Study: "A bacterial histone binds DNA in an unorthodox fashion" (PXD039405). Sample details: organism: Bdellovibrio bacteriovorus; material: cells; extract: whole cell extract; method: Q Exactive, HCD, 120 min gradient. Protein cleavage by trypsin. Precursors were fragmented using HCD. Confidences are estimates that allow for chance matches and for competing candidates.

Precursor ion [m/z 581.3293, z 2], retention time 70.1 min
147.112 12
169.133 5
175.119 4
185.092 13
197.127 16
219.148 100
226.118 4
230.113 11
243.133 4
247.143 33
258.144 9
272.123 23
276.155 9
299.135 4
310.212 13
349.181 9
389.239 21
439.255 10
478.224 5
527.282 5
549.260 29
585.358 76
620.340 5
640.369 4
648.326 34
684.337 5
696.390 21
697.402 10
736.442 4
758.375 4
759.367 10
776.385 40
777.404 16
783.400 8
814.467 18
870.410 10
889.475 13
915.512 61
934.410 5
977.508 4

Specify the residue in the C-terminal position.
Lysine (K).

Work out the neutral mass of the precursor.
1160.644 Da, which is the difference m/z − 1.00728 multiplied by 2.

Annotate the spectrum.
147.112 (y1+), 169.133 (internal PV-CO), 197.127 (internal PV), 219.148 (a2+), 226.118 (internal QP), 230.113 (internal TQ), 243.133 (internal IE), 247.143 (b2+), 258.144 (y2-H2O+), 276.155 (y2+), 310.212 (internal PVI), 389.239 (y3+), 439.255 (internal PVIE), 585.358 (y5+), 696.390 (y6-NH3+), 814.467 (y7+), 915.512 (y8+)

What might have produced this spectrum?
FVTTQPVIEK, probability 0.99
Likely interfering peptide: GDVIQVAESSR [z=2] - 175.119 (y1+), 272.123 (b3+), 349.181 (y3+), 478.224 (y4+), 549.260 (y5+), 648.326 (y6+), 776.385 (y7+), 889.475 (y8+)